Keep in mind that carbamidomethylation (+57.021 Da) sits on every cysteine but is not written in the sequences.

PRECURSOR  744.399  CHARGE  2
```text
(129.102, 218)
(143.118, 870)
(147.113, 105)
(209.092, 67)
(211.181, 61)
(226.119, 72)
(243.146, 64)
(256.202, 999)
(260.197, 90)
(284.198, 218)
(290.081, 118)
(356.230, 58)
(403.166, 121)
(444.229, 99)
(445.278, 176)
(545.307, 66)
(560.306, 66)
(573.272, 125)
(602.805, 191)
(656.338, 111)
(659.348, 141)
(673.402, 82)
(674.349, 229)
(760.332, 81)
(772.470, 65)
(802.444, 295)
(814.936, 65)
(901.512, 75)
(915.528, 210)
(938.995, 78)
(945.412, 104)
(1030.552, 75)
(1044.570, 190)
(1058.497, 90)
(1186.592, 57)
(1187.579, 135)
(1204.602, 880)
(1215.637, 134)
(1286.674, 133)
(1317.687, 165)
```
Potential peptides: unassigned
Measured neutral mass: 1486.783 Da

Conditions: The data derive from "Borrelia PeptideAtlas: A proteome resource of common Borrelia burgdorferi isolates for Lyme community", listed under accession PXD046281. Organism: Borreliella burgdorferi. Cultured spirochetes; membrane proteins enriched by surface biotinylation, total proteome fractionated by high pH reversed-phase chromatography; tryptic digests analysed by LC-MS/MS (Q Exactive and other instruments). Experimental condition: run type: fraction series; strain: B31-5A4; extract: total proteome, high pH reversed-phase fractionation; fraction: fraction 14.